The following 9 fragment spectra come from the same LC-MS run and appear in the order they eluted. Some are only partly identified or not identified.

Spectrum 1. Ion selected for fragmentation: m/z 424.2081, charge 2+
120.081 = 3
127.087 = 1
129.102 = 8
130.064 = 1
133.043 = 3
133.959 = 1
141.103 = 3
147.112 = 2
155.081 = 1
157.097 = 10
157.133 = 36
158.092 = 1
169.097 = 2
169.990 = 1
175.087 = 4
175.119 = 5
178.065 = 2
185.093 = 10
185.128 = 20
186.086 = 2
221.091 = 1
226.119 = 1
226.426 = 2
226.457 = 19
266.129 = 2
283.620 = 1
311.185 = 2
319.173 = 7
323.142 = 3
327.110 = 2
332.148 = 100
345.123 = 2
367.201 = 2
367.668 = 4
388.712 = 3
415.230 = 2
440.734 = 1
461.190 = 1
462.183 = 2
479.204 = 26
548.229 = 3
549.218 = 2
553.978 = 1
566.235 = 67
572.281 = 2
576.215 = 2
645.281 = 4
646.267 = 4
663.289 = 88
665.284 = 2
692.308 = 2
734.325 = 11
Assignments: 175.119 y1+, 319.173 y3+, 479.204 y4+, 566.235 y5+, 283.620 y5++, 663.289 y6+, 332.148 y6++, 734.325 y7+, 367.668 y7++, 185.128 b2+, 158.092 y1-NH3+, 461.190 y4-H2O+, 548.229 y5-H2O+, 645.281 y6-H2O+, 646.267 y6-NH3+, 323.142 y6-H2O++, 157.133 a2+, 141.103 int AP-CO, 157.097 int PS-CO, 169.097 int AP, 185.093 int PS, 327.110 int PSC(cam)-H2O, 345.123 int PSC(cam), 133.043 imm(C(cam))
Rank 1: IAPSC(cam)GSR
Posterior probability: 99%

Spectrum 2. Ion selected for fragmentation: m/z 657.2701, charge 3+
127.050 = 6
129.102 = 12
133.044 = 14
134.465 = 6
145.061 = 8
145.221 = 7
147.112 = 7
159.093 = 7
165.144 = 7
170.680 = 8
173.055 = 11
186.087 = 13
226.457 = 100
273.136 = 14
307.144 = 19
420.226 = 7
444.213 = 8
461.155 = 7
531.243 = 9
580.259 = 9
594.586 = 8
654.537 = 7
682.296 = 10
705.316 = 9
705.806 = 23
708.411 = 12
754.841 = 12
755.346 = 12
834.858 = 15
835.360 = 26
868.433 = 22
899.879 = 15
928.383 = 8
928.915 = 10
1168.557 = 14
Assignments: 147.112 y1+, 307.144 y2+, 420.226 y3+, 580.259 y4+, 705.316 y11++, 754.841 y12++, 834.858 y13++, 173.055 b2+, 129.102 y1-H2O+, 145.061 a2+, 133.044 imm(C(cam)), 755.346 y12++ M+1, 835.360 y13++ M+1
Rank 1: N(deam)GEC(cam)VNDRGSYHC(cam)IC(cam)K
Posterior probability: 70%
Lower-ranked matches: NGEC(cam)VN(deam)DRGSYHC(cam)IC(cam)K 20%
These differ only in where the modification sits.

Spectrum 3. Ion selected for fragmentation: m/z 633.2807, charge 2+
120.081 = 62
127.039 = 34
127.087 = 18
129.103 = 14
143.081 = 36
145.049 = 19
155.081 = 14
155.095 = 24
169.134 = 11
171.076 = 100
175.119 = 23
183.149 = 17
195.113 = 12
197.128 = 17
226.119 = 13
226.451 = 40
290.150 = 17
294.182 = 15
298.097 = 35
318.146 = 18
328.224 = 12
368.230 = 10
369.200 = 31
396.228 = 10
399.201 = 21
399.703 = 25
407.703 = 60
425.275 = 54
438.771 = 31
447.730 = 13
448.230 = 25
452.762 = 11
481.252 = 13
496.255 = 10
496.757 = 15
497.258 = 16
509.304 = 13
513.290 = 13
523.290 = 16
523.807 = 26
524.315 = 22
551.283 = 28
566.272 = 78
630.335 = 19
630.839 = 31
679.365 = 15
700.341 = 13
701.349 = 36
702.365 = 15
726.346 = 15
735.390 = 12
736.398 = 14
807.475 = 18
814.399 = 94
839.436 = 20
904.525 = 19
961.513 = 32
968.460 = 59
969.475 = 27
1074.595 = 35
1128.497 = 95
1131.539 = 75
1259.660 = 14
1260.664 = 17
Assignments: 726.346 y5+, 839.436 y6+, 968.460 y7+, 1128.497 y8+, 298.097 b2+, 120.081 imm(F)
Rank 1: HC(cam)ELC(cam)RPFF
Posterior probability: 98%

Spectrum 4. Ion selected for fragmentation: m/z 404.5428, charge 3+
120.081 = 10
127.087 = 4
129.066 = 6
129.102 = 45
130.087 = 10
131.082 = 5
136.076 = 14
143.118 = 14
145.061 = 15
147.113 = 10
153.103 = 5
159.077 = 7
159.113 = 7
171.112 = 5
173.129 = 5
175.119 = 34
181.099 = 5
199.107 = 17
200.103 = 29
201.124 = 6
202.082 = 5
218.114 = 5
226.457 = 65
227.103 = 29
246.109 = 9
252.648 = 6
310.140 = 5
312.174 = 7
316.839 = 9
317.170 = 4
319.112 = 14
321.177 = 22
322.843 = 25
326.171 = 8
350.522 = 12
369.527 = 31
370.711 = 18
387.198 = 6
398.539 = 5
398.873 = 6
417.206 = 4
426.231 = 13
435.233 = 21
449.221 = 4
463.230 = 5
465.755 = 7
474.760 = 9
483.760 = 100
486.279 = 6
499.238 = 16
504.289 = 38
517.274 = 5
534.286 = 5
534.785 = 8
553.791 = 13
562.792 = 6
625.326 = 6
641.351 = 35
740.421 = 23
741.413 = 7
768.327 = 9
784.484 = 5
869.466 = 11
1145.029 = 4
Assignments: 175.119 y1+, 504.289 y4+, 252.648 y4++, 641.351 y5+, 321.177 y5++, 740.421 y6+, 370.711 y6++, 869.466 y7+, 435.233 y7++, 483.760 y8++, 322.843 y8+++, 534.286 y9++, 562.792 y10++, 145.061 b2+, 246.109 b3+, 486.279 y4-H2O+, 312.174 y5-H2O++, 426.231 y7-H2O++, 474.760 y8-H2O++, 553.791 y10-H2O++, 218.114 a3+, 398.539 precursor-H2O+++, 398.873 precursor-NH3+++, 131.082 int GT-CO, 159.077 int GT, 171.112 int TP-CO, 181.099 int TP-H2O, 199.107 int TP, 202.082 int SN, 227.103 int PE, 326.171 int PEV, 463.230 int PEVH
Rank 1: SGTPEVHSNKR
Posterior probability: 99%

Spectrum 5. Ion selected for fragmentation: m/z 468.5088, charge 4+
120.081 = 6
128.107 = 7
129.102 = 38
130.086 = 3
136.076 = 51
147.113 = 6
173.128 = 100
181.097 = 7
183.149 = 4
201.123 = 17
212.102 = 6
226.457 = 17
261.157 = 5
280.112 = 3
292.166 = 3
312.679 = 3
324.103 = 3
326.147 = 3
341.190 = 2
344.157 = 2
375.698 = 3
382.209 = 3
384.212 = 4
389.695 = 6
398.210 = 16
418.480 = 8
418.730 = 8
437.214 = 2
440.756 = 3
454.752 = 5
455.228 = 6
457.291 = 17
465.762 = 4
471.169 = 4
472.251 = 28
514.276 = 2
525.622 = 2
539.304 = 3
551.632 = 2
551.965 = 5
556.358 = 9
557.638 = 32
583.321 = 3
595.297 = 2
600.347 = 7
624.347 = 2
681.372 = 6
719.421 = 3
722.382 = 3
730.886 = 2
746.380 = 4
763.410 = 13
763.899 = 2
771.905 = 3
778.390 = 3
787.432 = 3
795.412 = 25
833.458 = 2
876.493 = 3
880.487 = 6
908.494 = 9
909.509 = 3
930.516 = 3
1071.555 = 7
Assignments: 147.113 y1+, 261.157 y2+, 472.251 y4+, 600.347 y5+, 763.410 y6+, 382.209 y6++, 876.493 y7+, 730.886 y12++, 787.432 y13++, 557.638 y14+++, 418.480 y14++++, 201.123 b2+, 129.102 y1-H2O+, 130.086 y1-NH3+, 455.228 y4-NH3+, 583.321 y5-NH3+, 292.166 y5-NH3++, 746.380 y6-NH3+, 173.128 a2+, 624.347 precursor+++, 212.102 int PN, 326.147 int PNN, 681.372 int PIREQG, 136.076 imm(Y), 418.730 y14++++ M+1
Rank 1: TVPIREQGNIYKPNNK
Posterior probability: 99%

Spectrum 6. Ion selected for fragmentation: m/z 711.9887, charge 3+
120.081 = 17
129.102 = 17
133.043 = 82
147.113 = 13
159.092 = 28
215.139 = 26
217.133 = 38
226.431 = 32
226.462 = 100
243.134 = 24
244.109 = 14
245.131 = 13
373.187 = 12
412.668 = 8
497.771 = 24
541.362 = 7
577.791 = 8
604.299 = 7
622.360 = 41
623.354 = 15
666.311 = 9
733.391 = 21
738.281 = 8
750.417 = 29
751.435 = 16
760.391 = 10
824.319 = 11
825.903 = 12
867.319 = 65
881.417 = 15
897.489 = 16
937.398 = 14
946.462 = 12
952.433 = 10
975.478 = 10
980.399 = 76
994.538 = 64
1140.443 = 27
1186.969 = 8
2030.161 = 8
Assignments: -
Rank 1: unidentified

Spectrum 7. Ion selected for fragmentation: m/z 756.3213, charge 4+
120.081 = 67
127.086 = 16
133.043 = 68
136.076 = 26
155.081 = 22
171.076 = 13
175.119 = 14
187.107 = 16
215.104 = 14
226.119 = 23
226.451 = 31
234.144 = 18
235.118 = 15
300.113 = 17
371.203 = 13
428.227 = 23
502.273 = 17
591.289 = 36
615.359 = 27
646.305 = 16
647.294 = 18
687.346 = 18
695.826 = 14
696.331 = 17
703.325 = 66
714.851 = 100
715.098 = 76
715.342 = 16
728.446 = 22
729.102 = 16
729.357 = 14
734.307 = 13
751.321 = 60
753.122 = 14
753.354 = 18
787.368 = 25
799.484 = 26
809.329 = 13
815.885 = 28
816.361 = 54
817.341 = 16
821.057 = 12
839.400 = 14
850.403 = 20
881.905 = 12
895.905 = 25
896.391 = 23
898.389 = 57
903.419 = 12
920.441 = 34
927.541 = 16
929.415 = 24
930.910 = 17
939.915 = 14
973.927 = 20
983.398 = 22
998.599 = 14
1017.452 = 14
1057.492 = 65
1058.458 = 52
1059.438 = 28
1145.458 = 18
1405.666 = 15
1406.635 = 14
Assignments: 234.144 y2+, 371.203 y3+, 428.227 y4+, 591.289 y5+, 751.321 y6+, 898.389 y7+, 1145.458 y9+, 809.329 y14++, 983.398 y17++, 300.113 b2+, 816.361 b7+, 1057.492 b9+, 646.305 b11++, 1405.666 b12+, 703.325 b12++, 787.368 b14++, 815.885 b15++, 895.905 b16++, 734.307 y6-NH3+, 930.910 b17-NH3++, 973.927 b18-H2O++, 127.086 int PG-CO, 155.081 int PG, 226.119 int QP, 235.118 int PH, 120.081 imm(F), 133.043 imm(C(cam)), 136.076 imm(Y)
Rank 1: C(pyrocam)RPGTFNLQPHNPAGC(cam)SSC(cam)FC(cam)YGHSK
Posterior probability: 75%
Lower-ranked matches: anything else 25%

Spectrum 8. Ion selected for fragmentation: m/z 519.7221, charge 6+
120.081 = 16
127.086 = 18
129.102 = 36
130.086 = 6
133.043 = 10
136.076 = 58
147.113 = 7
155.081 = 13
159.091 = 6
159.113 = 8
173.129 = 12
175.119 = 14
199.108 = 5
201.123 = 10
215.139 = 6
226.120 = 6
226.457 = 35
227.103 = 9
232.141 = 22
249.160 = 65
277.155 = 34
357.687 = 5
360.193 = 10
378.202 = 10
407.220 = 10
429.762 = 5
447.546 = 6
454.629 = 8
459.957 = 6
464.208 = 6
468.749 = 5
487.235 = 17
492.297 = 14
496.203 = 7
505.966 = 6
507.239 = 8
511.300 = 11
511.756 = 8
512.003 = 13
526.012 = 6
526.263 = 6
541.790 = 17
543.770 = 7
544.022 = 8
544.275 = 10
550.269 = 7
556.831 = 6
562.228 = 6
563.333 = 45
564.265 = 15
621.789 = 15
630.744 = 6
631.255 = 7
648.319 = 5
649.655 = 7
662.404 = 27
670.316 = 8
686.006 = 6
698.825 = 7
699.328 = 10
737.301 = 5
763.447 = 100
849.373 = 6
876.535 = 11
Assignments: 175.119 y1+, 232.141 y2+, 357.687 y6++, 407.220 y7++, 487.235 y8++, 564.265 y10++, 621.789 y11++, 670.316 y12++, 698.825 y13++, 562.228 b9++, 630.744 b10++, 496.203 b12+++, 133.043 a1+, 699.328 y13++ M+1
Rank 1: C(cam)EHSQALHC(cam)HPEAC(cam)GPDAT(-h2o)C(cam)VNRPDGR
Posterior probability: 35%
Lower-ranked matches: anything else 65%

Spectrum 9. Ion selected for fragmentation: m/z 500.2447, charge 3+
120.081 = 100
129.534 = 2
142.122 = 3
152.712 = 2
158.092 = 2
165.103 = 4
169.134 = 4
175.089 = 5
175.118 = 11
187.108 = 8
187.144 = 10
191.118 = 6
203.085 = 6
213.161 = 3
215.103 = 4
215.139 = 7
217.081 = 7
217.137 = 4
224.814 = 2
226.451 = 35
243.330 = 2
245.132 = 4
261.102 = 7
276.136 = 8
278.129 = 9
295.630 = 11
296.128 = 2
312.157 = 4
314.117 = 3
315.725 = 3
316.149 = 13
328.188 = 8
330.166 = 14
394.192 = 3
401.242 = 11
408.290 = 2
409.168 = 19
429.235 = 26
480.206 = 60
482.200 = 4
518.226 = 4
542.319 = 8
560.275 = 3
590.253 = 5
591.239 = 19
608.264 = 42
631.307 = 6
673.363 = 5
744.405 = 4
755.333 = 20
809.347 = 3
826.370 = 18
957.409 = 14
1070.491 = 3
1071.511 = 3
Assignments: 175.118 y1+, 278.129 y2+, 409.168 y3+, 480.206 y4+, 608.264 y5+, 755.333 y6+, 826.370 y7+, 957.409 y8+, 1070.491 y9+, 215.139 b2+, 330.166 b3+, 429.235 b4+, 542.319 b5+, 673.363 b6+, 158.092 y1-NH3+, 261.102 y2-NH3+, 591.239 y5-NH3+, 809.347 y7-NH3+, 312.157 b3-H2O+, 187.144 a2+, 401.242 a4+, 175.089 int MA-CO, 187.108 int DV-CO, 203.085 int MA, 213.161 int VI, 215.103 int DV, 217.081 int TD, 217.137 int IM-CO, 245.132 int IM, 276.136 int FQ, 316.149 int TDV, 328.188 int DVI, 120.081 imm(F)
Rank 1: ITDVIMAFQAMCR
Posterior probability: 99%

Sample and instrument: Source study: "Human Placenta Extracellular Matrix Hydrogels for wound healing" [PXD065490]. Taxon: Homo sapiens. The study develops injectable hydrogels from decellularized human placental extracellular matrix, with and without tannic acid crosslinking, for wound healing. Proteomics was used to characterise the protein content of the decellularized placental matrix; the runs form no compared groups. Placental ECM proteins extracted, trypsin digested, C18 desalted; label-free reverse-phase nanoLC (Vanquish Neo) on Orbitrap Exploris 480 with FAIMS Pro. Sample conditions: material: decellularized placental extracellular matrix. The protease used was trypsin. The measurements were made on Orbitrap Exploris 480.